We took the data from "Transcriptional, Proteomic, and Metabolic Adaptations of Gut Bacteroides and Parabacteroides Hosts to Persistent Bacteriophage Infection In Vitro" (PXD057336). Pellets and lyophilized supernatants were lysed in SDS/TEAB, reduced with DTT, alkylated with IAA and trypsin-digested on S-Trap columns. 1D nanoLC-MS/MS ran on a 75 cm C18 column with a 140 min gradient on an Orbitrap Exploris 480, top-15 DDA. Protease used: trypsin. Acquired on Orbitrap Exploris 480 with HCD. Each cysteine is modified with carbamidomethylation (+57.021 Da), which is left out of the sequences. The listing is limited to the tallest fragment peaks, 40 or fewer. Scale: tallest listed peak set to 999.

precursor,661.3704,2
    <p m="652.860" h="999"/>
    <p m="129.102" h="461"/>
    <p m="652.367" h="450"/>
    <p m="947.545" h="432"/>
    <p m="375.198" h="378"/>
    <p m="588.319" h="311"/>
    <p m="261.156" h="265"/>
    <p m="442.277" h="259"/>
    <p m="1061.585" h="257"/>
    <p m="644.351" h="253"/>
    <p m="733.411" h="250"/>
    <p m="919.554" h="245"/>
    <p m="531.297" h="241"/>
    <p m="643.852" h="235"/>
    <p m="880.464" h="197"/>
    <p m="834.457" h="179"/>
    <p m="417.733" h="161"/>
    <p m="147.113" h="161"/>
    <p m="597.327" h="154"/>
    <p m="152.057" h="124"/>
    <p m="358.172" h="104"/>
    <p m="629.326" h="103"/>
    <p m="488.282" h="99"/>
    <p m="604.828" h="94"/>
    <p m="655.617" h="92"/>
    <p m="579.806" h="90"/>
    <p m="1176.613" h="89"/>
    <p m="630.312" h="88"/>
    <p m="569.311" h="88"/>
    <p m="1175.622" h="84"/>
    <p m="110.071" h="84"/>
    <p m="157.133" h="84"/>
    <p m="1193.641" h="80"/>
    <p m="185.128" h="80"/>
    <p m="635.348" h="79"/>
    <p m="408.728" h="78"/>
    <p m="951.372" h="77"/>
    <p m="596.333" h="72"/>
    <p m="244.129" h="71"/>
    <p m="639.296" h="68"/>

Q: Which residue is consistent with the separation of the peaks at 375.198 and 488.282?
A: They sit 113.084 apart, and that matches leucine or isoleucine (L/I) (residue mass 113.084).

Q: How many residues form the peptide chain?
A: Number of residues: 12.

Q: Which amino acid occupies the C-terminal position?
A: K (lysine).

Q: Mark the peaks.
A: y1 +K 147.11, y2 +N 261.16, y3 +N 375.20, y4 +I 488.28, y8 880.46, y10++ +TR 569.31, y11++ +A 604.83, b2 +IA 185.13, b4 +TR 442.28, b7 +PGH 733.41, b8 +T 834.46, b8++ 417.73, b9 +I 947.55, b10 +N 1061.59, b10++ 531.30, b11 +N 1175.62, b11++ 588.32, y1-H2O 129.10, y2-NH3 244.13, y3-NH3 358.17, b8-H2O++ 408.73, b11-NH3++ 579.81, a2 157.13, a9 919.55, precursor-H2O++ 652.37, precursor-NH3++ 652.86, immonium H 110.07

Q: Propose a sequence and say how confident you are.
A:
* IATRPGHTINNK - secure

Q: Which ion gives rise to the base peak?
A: The signal at m/z 652.860 corresponds to precursor-NH3++, namely the whole peptide after loss of ammonia.

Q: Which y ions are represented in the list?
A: y1, y2, y3, y4, y8, y10 and y11.

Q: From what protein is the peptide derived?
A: Bifunctional enzyme LpxC/FabZ (lpxC/fabZ, Q8A015, Bacteroides thetaiotaomicron), residues 281 to 292 (not unique: other genes encoding it, 4).